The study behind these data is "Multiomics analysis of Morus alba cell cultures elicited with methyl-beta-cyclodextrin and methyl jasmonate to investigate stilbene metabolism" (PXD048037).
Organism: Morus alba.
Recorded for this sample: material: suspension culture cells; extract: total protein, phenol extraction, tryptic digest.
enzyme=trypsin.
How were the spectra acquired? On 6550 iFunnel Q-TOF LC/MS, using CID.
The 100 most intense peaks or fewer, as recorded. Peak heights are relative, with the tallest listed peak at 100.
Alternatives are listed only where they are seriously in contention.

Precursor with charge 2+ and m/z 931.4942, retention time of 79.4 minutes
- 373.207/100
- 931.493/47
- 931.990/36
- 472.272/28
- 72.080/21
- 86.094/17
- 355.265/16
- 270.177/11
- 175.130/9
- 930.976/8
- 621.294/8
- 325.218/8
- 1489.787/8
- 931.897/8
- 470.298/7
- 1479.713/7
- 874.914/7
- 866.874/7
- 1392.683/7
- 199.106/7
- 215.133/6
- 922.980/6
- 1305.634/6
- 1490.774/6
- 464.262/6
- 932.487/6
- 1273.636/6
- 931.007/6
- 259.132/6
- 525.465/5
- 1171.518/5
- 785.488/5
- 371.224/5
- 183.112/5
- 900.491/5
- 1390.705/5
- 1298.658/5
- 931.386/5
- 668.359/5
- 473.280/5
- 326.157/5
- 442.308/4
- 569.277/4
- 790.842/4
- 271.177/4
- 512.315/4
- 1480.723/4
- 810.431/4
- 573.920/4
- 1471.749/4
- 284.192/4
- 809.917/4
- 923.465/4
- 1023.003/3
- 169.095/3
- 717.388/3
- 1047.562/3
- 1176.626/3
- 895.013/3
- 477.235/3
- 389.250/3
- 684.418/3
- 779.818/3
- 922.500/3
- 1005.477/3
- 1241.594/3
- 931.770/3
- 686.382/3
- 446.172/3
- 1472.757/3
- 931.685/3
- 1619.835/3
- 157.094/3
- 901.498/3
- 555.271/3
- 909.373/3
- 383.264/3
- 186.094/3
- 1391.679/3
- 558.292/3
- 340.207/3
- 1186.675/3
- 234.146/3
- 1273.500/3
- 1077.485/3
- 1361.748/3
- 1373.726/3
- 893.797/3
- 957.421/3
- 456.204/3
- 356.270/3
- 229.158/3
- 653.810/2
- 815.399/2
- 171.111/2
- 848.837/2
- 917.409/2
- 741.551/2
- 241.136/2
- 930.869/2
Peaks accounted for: {"373.21": "y3", "472.27": "y4", "684.42": "y6", "785.49": "y7", "900.49": "y8", "1047.56": "y9", "1176.63": "y10", "1305.63": "y11", "1392.68": "y12", "1479.71": "y13", "171.11": "b2", "270.18": "b3", "383.26": "b4", "470.30": "b5", "686.38": "b7", "815.40": "b8", "1077.49": "b10", "1390.71": "b13", "1489.79": "b14", "259.13": "y2-NH3", "668.36": "b7-H2O", "1273.64": "b12-H2O", "1471.75": "b14-H2O", "922.50": "precursor-H2O++", "922.98": "precursor-NH3++", "931.49": "precursor++", "477.24": "internal FDTL", "72.08": "V immonium", "86.09": "L/I immonium", "473.28": "y4 M+1", "901.50": "y8 M+1", "1472.76": "b14-H2O M+1", "1480.72": "y13 M+1"}
Peptide call: LGVLSSEEFDTLVVPEK, near certain, 99%
Elemental formula: C84H136N18O29
Theoretical neutral mass: 1860.9721 Da
Bond coverage: 12 of 16
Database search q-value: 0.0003
Order not shown by the fragments: L1-G2, L12-V13, P15-K17